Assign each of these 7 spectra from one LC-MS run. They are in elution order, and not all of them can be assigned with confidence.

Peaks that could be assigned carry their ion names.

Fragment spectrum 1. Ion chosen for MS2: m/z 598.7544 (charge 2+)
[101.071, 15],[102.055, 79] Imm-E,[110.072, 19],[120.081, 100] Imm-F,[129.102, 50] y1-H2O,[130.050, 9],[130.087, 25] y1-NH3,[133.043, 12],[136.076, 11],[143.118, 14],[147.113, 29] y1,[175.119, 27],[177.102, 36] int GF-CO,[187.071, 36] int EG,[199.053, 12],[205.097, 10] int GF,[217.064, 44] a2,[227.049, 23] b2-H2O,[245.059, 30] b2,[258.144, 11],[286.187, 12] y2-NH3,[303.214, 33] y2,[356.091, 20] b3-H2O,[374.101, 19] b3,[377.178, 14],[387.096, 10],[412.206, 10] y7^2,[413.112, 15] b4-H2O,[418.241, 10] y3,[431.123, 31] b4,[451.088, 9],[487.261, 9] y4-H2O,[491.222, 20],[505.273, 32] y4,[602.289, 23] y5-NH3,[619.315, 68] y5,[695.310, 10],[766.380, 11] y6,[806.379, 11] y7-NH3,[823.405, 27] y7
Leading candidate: C(pyrocam)TEGFNSDRK
Confidence: 75%

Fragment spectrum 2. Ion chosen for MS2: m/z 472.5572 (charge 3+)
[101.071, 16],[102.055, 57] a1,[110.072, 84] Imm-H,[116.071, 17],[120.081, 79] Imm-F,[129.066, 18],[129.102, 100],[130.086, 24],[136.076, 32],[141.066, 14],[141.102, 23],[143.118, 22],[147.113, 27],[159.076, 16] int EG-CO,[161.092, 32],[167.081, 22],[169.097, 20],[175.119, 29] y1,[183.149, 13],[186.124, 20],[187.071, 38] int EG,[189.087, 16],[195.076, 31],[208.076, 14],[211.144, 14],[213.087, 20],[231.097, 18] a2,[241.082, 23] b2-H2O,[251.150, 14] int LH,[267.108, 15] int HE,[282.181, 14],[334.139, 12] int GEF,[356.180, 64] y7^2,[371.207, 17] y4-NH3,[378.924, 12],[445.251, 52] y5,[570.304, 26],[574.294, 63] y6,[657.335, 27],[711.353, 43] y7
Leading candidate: EEGEFLHEGGGVR
Confidence: 90%
Bond coverage: 4 of 12
Species: Equus caballus
Residues whose order the peaks leave open: E1-L6, G9-V12

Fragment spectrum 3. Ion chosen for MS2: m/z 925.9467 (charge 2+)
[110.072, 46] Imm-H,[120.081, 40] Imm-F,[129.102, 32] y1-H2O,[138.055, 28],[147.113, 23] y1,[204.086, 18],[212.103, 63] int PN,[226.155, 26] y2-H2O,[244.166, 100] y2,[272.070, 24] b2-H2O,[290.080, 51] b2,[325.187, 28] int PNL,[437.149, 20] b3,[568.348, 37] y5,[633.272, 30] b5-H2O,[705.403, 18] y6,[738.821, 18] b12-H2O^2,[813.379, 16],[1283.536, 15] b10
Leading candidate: EC(cam)FLTHKDDHPNLPK
Confidence: 90%
Bond coverage: 6 of 14
Residues whose order the peaks leave open: E1-C2, L4-D9, P11-L13

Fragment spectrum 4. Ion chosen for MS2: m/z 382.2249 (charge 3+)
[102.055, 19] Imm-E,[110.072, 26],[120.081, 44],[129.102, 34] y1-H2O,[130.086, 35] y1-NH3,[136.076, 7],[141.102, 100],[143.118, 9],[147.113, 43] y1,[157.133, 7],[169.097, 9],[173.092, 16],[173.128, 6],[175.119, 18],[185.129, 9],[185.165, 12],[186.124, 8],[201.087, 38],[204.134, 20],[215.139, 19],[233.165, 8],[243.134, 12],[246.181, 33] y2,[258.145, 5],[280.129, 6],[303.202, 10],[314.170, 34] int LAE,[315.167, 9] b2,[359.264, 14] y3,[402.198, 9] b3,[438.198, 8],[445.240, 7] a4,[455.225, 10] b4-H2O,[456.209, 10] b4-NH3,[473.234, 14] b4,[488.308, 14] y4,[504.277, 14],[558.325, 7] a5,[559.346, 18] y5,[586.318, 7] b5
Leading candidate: K(cm)QSALAELVK
Confidence: 60%
Alternatives: (cm)-KQSALAELVK, 15%

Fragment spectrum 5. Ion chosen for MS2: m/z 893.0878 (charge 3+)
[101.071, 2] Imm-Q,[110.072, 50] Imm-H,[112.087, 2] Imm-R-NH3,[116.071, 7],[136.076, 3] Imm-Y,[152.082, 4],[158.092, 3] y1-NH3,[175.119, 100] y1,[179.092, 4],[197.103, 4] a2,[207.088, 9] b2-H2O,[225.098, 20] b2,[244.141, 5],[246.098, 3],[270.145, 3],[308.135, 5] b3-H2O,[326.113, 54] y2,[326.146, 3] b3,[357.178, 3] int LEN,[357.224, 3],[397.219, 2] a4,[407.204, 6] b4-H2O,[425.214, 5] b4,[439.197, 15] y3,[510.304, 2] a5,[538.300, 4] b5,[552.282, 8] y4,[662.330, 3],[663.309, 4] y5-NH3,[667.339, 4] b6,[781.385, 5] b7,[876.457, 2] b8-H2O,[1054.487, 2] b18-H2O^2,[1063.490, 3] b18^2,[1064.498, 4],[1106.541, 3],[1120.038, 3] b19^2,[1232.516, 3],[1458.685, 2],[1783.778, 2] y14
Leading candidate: HSTVLENLPQEADRDEYQLLC(triox)R
Confidence: 90%
Bond coverage: 11 of 21
Residues whose order the peaks leave open: H1-S2, P9-Q18

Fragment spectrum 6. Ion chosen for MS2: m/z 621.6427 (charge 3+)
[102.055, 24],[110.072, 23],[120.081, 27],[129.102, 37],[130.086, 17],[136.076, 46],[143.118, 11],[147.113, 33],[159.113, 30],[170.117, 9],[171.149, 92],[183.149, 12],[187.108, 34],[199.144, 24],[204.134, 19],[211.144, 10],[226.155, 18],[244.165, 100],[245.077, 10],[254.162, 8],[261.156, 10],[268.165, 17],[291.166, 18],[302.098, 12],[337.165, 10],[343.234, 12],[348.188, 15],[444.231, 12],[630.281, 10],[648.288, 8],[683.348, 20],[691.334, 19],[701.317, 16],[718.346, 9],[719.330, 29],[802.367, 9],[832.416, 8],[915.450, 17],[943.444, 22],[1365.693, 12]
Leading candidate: not identified

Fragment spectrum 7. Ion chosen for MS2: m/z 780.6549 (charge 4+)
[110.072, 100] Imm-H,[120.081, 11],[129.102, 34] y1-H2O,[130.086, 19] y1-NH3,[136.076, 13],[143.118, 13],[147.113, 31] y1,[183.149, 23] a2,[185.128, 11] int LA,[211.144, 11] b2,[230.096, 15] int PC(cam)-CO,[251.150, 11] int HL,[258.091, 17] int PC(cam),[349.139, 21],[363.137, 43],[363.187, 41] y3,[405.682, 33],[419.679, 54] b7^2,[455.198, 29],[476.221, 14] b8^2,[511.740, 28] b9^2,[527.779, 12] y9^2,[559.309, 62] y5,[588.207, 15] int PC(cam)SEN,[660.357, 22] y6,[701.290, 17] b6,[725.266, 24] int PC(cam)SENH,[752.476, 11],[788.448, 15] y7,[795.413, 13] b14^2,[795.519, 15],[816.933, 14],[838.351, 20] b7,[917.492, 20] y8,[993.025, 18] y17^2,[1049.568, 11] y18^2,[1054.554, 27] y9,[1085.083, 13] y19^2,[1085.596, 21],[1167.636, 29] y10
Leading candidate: LPC(cam)SENHLALALNRLC(triox)VLHEKTPVSEK
Confidence: 85%
Bond coverage: 15 of 26
Species: Equus caballus
Residues whose order the peaks leave open: L1-P2, C3-N6, A11-R14, L15-V17, P23-V24, S25-E26

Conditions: The biological source of the sample is Equus caballus. Conditions of this sample: material: synovial fluid; extract: native (no depletion). The protein sample was treated with trypsin for digestion. Mass spectrometer used: Q Exactive.